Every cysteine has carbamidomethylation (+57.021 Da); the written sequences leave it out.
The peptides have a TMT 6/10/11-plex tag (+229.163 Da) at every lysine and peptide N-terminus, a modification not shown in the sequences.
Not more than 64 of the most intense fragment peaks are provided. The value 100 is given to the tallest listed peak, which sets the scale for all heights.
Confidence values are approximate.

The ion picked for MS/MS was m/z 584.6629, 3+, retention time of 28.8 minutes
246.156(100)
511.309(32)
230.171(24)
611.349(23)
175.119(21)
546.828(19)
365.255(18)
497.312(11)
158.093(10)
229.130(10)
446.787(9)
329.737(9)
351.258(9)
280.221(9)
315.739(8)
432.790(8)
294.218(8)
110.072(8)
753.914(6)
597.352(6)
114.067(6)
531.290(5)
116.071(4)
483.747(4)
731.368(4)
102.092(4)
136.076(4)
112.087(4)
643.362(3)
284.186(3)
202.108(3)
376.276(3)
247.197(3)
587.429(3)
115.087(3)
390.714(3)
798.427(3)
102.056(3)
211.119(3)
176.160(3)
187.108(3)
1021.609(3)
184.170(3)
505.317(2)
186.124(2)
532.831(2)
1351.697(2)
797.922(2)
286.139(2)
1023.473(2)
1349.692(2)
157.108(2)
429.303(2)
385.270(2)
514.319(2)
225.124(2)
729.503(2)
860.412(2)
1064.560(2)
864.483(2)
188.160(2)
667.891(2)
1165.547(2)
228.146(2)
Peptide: KAAYEAELGDAR
Posterior probability: 0.99
Elemental formula: C71[13C]8H128N18[15N]2O24; Precursor mass error: +2.8 ppm; Matched intensity: 70%; Backbone bonds with an ion: 10 of 11; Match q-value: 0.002; Organism: Mus musculus; Measured neutral mass: 1750.967 Da; Termini: one end was not made by the enzyme; Stretches of unproven order: G9-D10
Matched peaks: 102.06: immonium E, 112.09: immonium R-NH3, 136.08: immonium Y, 157.11: y1-H2O+, 158.09: y1-NH3+, 175.12: y1+, 228.15: y2-H2O+, 229.13: y2-NH3+, 230.17: intact tag, 246.16: y2+, 286.14: internal LGD, 294.22: b1++, 329.74: b2++, 365.26: b3++, 446.79: b4++, 511.31: b5++, 531.29: y5+, 546.83: b6++, 587.43: b1+, 611.35: b7++, 667.89: b8++, 729.50: b3+, 731.37: y7+, 753.91: b10++, 860.41: y8+, 1021.61: b5+, 1023.47: y9+, 1165.55: y11+

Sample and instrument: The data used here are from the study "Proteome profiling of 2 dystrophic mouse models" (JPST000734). The material is from Mus musculus. Conditions of this sample: strain: C57BL/6 background; material: tibialis anterior muscle; health: mixed: healthy and Duchenne muscular dystrophy models; time: 80 weeks of age; multiplexed genotypes: wild type, mdx, mdx52 (3 mice each); fraction: IEF fraction 66. The proteins were cleaved with trypsin. Data were collected with HCD fragmentation on Q Exactive.